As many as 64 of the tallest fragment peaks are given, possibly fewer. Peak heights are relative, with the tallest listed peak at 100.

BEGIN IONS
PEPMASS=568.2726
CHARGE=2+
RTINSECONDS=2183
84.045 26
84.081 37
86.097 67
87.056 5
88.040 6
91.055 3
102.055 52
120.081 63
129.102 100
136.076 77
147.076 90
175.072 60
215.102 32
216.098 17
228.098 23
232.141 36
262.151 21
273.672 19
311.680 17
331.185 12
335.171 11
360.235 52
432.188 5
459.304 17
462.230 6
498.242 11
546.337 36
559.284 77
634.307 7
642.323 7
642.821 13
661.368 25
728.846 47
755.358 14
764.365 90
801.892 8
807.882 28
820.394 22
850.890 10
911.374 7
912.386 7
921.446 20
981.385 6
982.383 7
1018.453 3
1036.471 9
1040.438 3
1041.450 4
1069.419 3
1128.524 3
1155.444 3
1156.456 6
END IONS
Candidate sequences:
* VDTGGFPAESR (99%)
Precursor mass error: +0.1 ppm; Matched intensity: 25%; From protein: Myb-related protein B (Mybl2, P48972); Protein's organism: Mus musculus; Neutral mass: 1134.531 Da
Fragment annotation: y(2) = 262.15; y(4) = 462.23; y(5) = 559.28; y(8) = 820.39; y(9) = 921.45; y(10) = 1036.47; b(2) = 215.10; y(10)-H2O = 1018.45; immonium E-H2O = 84.05; immonium D = 88.04; immonium E = 102.06; immonium F = 120.08

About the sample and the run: In terms of species, the sample is from Mus musculus. Recorded for this sample: material: nuclear extract; extract: GFP-trap immunoprecipitate. Proteins were cut into peptides with trypsin. Spectra were acquired by HCD fragmentation; the instrument was Q Exactive HF-X.